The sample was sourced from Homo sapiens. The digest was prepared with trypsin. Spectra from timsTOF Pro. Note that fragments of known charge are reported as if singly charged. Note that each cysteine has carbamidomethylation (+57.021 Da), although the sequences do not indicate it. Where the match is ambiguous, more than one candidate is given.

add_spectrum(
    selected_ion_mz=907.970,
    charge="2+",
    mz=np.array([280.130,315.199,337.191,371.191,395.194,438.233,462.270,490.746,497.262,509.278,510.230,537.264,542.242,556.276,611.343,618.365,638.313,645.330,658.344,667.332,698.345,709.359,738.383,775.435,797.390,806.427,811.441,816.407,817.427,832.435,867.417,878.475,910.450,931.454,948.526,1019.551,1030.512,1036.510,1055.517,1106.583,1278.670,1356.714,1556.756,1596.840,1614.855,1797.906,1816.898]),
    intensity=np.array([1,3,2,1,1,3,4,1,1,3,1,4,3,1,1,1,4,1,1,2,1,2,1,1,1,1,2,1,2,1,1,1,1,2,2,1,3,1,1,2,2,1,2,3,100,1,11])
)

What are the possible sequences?
AEPPAATASAASATGVFPAK
Certainty: almost certain, 99%

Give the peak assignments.
280.130 (b3-H2O); 315.199 (y3); 395.194 (b4); 438.233 (PPAAT internal); 462.270 (y4); 537.264 (b6); 618.365 (y6); 638.313 (b7); 709.359 (b8); 867.417 (b10); 948.526 (y10); 1019.551 (y11); 1106.583 (y12); 1278.670 (y14); 1596.840 (y18-H2O); 1614.855 (y18)

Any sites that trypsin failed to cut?
It has none.

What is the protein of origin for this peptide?
Cardiotrophin-1 (CTF1, Q16619), residues 152 to 171.

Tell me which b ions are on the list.
b4, b6, b7, b8 and b10.

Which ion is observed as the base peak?
m/z 1614.855 corresponds to y18, i.e. the last 18 residues (PPAATASAASATGVFPAK), charge 1+.